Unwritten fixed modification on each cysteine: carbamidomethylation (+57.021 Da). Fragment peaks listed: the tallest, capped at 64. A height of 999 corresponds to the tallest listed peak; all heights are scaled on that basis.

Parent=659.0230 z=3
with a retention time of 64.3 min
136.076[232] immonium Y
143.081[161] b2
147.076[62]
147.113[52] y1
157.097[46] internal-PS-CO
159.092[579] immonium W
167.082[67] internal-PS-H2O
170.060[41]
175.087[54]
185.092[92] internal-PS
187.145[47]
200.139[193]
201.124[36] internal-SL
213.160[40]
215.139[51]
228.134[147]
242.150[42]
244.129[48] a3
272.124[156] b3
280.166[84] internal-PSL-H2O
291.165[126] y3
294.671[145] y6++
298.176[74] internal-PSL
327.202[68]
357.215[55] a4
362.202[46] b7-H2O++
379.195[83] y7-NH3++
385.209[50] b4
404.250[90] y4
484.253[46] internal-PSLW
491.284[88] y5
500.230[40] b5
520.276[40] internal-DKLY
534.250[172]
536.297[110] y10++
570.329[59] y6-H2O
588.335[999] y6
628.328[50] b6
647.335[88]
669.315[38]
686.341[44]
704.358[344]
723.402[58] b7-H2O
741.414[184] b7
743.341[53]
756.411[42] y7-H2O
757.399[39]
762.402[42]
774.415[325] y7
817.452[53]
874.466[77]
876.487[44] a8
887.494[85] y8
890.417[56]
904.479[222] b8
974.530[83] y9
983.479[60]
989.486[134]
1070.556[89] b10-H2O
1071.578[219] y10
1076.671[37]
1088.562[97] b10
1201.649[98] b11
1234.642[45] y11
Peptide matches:
1) AAELDKLYPSLWPSIGSK	0.99
Molecular formula: C92H143N21O27 | Calculated monoisotopic mass: 1974.0462 Da | Error: +0.5 ppm | Explained intensity: 73% | Cleavages seen: 15 of 17 | Organism: Psylliodes chrysocephalus | Order not shown by the fragments: G16-S17

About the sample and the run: Organism: Psylliodes chrysocephalus. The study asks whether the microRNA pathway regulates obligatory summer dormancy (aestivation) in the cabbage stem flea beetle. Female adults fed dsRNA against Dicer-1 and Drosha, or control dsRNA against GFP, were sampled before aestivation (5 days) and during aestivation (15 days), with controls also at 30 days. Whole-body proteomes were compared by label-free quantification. The sample: material: whole body, adult females (pool of 4). Proteins were subjected to digestion with trypsin. Instrument used: Q Exactive. Fragmentation used: HCD.